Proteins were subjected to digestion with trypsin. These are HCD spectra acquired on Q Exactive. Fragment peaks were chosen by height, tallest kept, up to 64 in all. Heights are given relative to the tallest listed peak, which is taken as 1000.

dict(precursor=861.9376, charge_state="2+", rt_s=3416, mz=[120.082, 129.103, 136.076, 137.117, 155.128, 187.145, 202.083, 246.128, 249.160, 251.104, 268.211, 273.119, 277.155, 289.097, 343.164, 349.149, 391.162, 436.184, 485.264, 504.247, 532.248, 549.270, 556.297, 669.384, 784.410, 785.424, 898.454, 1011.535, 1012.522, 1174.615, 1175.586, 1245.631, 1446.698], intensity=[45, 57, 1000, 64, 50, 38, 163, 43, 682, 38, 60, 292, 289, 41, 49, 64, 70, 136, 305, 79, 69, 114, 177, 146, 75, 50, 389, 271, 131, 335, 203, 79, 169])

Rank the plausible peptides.
LYSNAYLNDLAGC(cam)IK(+8) - very high

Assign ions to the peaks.
136.076	imm. Y
249.160	a2
898.454	y8
1174.615	y10
485.264	y4
273.119	internal-SNA
277.155	b2
1011.535	y9
556.297	y5
1446.698	y13
202.083	internal-SN
669.384	y6
436.184	internal-YSNA
549.270	b5
1245.631	y11
784.410	y7
532.248	b5-NH3
349.149	internal-NAY
137.117	y1-H2O
268.211	y2
155.128	y1
343.164	internal-LND
289.097	internal-AGC(cam)
251.104	internal-YS